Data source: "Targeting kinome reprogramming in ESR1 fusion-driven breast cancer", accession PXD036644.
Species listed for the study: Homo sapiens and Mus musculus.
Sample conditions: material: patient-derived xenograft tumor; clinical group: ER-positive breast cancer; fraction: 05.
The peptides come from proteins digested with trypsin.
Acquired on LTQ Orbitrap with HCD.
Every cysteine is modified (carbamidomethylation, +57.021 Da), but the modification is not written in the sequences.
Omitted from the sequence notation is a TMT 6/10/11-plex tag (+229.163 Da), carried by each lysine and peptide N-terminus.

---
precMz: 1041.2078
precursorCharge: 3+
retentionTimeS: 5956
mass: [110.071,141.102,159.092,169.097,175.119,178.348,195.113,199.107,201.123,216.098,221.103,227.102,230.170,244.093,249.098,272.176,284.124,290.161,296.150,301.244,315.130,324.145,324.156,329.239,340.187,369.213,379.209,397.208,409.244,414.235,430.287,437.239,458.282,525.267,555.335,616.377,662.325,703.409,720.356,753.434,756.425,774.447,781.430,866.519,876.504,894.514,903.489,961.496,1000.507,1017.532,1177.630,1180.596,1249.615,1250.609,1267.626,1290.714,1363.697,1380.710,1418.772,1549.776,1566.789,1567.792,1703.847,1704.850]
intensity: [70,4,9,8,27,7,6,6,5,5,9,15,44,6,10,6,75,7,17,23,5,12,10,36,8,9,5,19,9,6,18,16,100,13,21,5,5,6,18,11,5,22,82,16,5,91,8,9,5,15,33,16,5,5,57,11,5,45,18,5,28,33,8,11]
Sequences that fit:
1. VEPPELPADLQHWISYNEASSQLLR 0.99
Mods: only the fixed ones
Molecular formula: C138[13C]4H218N35[15N]O43
Monoisotopic mass: 3120.6083 Da
Precursor error: -2.2 ppm
Bonds covered: 18 of 24
Source protein: Protein THEM6 (THEM6, Q8WUY1)
Residues: 172-196
Peaks accounted for: 110.071 -> Imm-H | 141.102 -> int PA-28 | 159.092 -> Imm-W | 169.097 -> int PA | 175.119 -> y(1) | 195.113 -> int PP | 199.107 -> int EP-28 | 201.123 -> int IS | 216.098 -> int SQ | 227.102 -> int EP | 230.170 -> intact tag | 244.093 -> int NE | 284.124 -> int PAD | 296.150 -> int HW-28 | 301.244 -> a(1) | 315.130 -> int NEA | 324.145 -> int HW | 324.156 -> int EPP | 329.239 -> b(1) | 340.187 -> int PEL | 379.209 -> int LQH | 397.208 -> int LPAD | 430.287 -> a(2) | 437.239 -> int PPEL | 458.282 -> b(2) | 525.267 -> int PADLQ | 555.335 -> b(3) | 616.377 -> y(5) | 662.325 -> int PADLQH | 703.409 -> y(6) | 753.434 -> a(5) | 774.447 -> y(7) | 781.430 -> b(5) | 866.519 -> a(6) | 876.504 -> b(6)-18 | 894.514 -> b(6) | 903.489 -> y(8) | 1000.507 -> y(9)-17 | 1017.532 -> y(9) | 1177.630 -> b(9) | 1180.596 -> y(10) | 1249.615 -> y(11)-18 | 1250.609 -> y(11)-17 | 1267.626 -> y(11) | 1290.714 -> b(10) | 1380.710 -> y(12) | 1418.772 -> b(11) | 1549.776 -> y(13)-17 | 1566.789 -> y(13) | 1567.792 -> y(13) iso1 | 1703.847 -> y(14) | 1704.850 -> y(14) iso1